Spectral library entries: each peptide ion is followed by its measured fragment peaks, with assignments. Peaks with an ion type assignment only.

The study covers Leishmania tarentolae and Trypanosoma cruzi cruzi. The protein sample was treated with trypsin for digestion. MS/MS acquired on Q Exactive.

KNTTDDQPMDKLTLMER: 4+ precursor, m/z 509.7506
    175.1187(63) [y1]
    226.1177(36) [b2-NH3]
    435.2025(51) [y3]
    548.2856(48) [y4]
    560.2665(39) [b5]
    617.3186(87) [y10++]
    649.3318(100) [y5]
    675.2939(43) [b6]
    762.4144(42) [y6]
    1005.5448(46) [y8]
Confidence in the match: very strong

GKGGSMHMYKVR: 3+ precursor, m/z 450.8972
    104.0535(27) [immonium M]
    110.0718(100) [immonium H]
    169.0975(31) [b2-NH3]
    175.1193(41) [y1]
    186.1245(36) [b2]
    202.0827(14) [internal GGS]
    269.1074(9) [internal MH]
    274.1877(11) [y2]
    402.2816(16) [y3]
    417.2286(10) [y6++]
    500.2306(5) [b6-H2O]
    518.2397(7) [b6]
    565.3467(55) [y4]
    574.2756(10) [y10-H2O++]
    583.2855(32) [y10++]
    696.3860(56) [y5]
    833.4457(28) [y6]
Confidence in the match: very strong